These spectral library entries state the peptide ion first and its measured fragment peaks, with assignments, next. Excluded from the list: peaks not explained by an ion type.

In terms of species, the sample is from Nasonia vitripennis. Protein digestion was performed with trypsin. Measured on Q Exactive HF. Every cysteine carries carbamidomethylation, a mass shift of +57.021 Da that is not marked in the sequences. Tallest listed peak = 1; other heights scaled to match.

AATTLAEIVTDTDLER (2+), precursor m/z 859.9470
mz:1261.626 int:1.000 y11;
mz:948.461 int:0.987 y8;
mz:1190.587 int:0.697 y10;
mz:849.393 int:0.677 y7;
mz:1061.544 int:0.600 y9;
mz:327.165 int:0.324 b4-H2O;
mz:633.319 int:0.307 y5;
mz:440.250 int:0.263 b5-H2O;
mz:748.344 int:0.227 y6;
mz:417.245 int:0.200 y3;
mz:1374.707 int:0.182 y12;
mz:175.119 int:0.176 y1;
mz:640.330 int:0.150 b7-H2O;
mz:511.287 int:0.144 b6-H2O;
mz:458.261 int:0.131 b5;
mz:226.118 int:0.115 b3-H2O;
mz:658.338 int:0.113 b7;
mz:1172.575 int:0.108 y10-H2O;
mz:529.298 int:0.092 b6;
mz:387.223 int:0.090 int(ATTL);
mz:430.266 int:0.085 a5;
mz:244.129 int:0.081 b3;
mz:215.139 int:0.077 int(TL)
Confidence: secure

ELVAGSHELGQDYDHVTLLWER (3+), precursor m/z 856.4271
mz:817.461 int:1.000 y6;
mz:243.133 int:0.722 b2;
mz:215.138 int:0.642 a2;
mz:1113.533 int:0.556 y19 2+;
mz:850.418 int:0.469 precursor-H2O 3+;
mz:916.527 int:0.469 y7;
mz:1078.018 int:0.358 y18 2+;
mz:1163.071 int:0.349 y20 2+;
mz:1053.584 int:0.265 y8;
mz:1005.983 int:0.243 y16 2+;
mz:342.202 int:0.237 b3;
mz:937.461 int:0.222 y15 2+;
mz:742.691 int:0.221 y19 3+;
mz:1514.661 int:0.221 b14;
mz:872.934 int:0.221 y14 2+;
mz:603.324 int:0.219 y4;
mz:527.299 int:0.211 y8 2+;
mz:1219.608 int:0.210 y21 2+;
mz:826.367 int:0.198 b15 2+;
mz:816.404 int:0.195 y13 2+;
mz:775.719 int:0.194 y20 3+;
mz:490.240 int:0.192 y3;
mz:1049.505 int:0.190 y17 2+;
mz:1236.589 int:0.189 b12;
mz:716.409 int:0.171 y5;
mz:324.189 int:0.159 b3-H2O
Confidence: probable

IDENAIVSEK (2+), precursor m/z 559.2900
mz:86.097 int:1.000 imm(L/I);
mz:129.102 int:0.373 y1-H2O;
mz:84.081 int:0.192 imm(K-NH3);
mz:147.112 int:0.175 y1;
mz:201.123 int:0.162 a2;
mz:229.117 int:0.152 b2;
mz:1004.490 int:0.149 y9;
mz:363.186 int:0.139 y3;
mz:889.460 int:0.135 y8;
mz:462.253 int:0.106 y4;
mz:84.045 int:0.095 imm(E-H2O);
mz:102.055 int:0.088 imm(E);
mz:130.086 int:0.086 y1-NH3;
mz:575.339 int:0.086 y5;
mz:760.425 int:0.080 y7;
mz:646.376 int:0.059 y6;
mz:87.056 int:0.046 imm(N);
mz:430.155 int:0.042 int(DENA);
mz:543.235 int:0.040 b5
Confidence: secure

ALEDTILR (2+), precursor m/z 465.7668
mz:86.097 int:1.000 imm(L/I);
mz:157.133 int:0.492 a2;
mz:746.403 int:0.218 y6;
mz:185.129 int:0.181 b2;
mz:175.119 int:0.154 y1;
mz:617.360 int:0.150 y5;
mz:187.144 int:0.118 int(TI-CO);
mz:502.335 int:0.106 y4;
mz:102.055 int:0.078 imm(E);
mz:215.138 int:0.077 int(TI);
mz:84.045 int:0.070 imm(E-H2O);
mz:288.201 int:0.067 y2;
mz:197.128 int:0.048 int(TI-H2O);
mz:243.134 int:0.047 int(LE);
mz:74.061 int:0.040 imm(T)
Confidence: secure